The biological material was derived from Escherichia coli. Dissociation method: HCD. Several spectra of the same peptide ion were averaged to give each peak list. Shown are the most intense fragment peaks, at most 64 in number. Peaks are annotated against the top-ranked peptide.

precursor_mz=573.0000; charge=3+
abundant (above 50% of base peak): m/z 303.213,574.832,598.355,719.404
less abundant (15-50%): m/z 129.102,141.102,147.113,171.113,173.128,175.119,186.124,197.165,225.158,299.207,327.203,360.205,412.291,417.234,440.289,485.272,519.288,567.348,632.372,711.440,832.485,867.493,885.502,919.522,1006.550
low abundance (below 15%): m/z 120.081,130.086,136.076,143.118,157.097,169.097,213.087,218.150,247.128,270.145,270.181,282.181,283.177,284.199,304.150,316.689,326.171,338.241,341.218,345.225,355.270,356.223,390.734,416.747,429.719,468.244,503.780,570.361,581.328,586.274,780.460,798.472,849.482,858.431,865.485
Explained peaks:
b2-H2O^2	141.102
y1	175.119
b2-NH3	282.181
b2	299.207
y2	303.213
y5^2	316.689
b6^2	356.223
y6^2	360.205
b7-H2O^2	390.734
y7^2	416.747
b4-NH3	468.244
b4	485.272
y9^2	503.780
y4	519.288
a5	570.361
b5-NH3	581.328
b5	598.355
y5	632.372
b6	711.440
y6	719.404
b7-H2O	780.460
b7	798.472
y7	832.485
b8-H2O	867.493
b8	885.502
y8	919.522
y9	1006.550
Candidate: K[+57.0215]IDAIISSLSITDKR
Confidence: 80%
Not ruled out: [+57.0215]-KIDAIISSLSITDKR, 15%
From protein: Lysine/arginine/ornithine-binding periplasmic protein (argT, P09551)
Position in protein: 85-99
Organism: Escherichia coli